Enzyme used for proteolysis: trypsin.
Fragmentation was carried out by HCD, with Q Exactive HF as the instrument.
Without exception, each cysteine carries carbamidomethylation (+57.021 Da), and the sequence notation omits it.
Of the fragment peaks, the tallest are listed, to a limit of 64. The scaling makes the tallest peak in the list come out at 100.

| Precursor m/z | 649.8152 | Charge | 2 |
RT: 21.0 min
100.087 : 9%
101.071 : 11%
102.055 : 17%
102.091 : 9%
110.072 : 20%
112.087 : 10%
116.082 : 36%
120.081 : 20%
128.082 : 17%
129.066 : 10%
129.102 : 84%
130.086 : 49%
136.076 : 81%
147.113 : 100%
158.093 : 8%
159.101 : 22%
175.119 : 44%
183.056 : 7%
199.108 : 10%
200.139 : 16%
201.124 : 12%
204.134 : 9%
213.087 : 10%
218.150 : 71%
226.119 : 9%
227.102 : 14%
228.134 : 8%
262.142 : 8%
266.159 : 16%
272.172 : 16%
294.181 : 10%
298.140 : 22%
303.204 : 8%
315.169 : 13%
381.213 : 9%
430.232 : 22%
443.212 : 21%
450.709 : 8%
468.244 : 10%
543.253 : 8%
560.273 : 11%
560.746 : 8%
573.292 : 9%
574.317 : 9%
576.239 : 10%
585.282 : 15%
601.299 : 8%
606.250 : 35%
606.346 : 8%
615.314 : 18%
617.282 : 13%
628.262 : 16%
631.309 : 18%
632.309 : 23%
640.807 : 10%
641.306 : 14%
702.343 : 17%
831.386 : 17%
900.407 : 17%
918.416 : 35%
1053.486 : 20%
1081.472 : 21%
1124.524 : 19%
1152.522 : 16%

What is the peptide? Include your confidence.
1. RLESSEESYAK 0.99

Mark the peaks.
147.113 y1 +K
218.150 y2 +A
381.213 y3 +Y
468.244 y4 +S
900.407 y8
573.292 b5
702.343 b6 +E
831.386 b7 +E
918.416 b8 +S
1081.472 b9 +Y
1152.522 b10 +A
129.102 y1-H2O
130.086 y1-NH3
200.139 y2-H2O
201.124 y2-NH3
1124.524 y10-H2O
1053.486 a9
640.807 precursor-H2O^2+
641.306 precursor-NH3^2+
102.055 imm. E
112.087 imm. R-NH3
136.076 imm. Y